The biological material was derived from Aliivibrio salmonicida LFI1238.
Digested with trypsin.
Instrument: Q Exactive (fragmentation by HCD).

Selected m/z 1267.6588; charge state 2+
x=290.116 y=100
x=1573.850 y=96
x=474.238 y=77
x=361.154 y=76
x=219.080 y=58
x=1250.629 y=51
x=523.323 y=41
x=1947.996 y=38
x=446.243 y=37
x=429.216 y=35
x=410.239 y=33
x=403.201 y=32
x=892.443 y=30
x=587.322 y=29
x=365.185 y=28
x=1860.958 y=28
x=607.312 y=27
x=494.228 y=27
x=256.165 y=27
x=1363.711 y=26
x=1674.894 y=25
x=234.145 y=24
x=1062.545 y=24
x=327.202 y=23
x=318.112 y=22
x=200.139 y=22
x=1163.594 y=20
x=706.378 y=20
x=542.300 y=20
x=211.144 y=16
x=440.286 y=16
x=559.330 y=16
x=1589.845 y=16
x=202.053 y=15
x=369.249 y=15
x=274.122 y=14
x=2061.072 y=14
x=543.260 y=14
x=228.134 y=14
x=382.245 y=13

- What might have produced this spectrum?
  AM(ox)AALLSGETPLLSTGLGEVLEMSK (0.99)

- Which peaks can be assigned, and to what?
  y2 at 234.15, y3 at 365.19, y4 at 494.23, y5 at 607.31, y6 at 706.38, y8 at 892.44, y10 at 1062.55, y11 at 1163.59, y12 at 1250.63, y13 at 1363.71, y15 at 1573.85, y16 at 1674.89, y18 at 1860.96, y19 at 1948.00, y20 at 2061.07, b2 at 219.08, b3 at 290.12, b4 at 361.15, b5 at 474.24, b6 at 587.32, b5-CH4SO at 410.24, b6-CH4SO at 523.32, a5 at 446.24, a6 at 559.33, int PL at 211.14, int GLG at 228.13, int AAL at 256.17, int AALL at 369.25, int M(ox)AAL at 403.20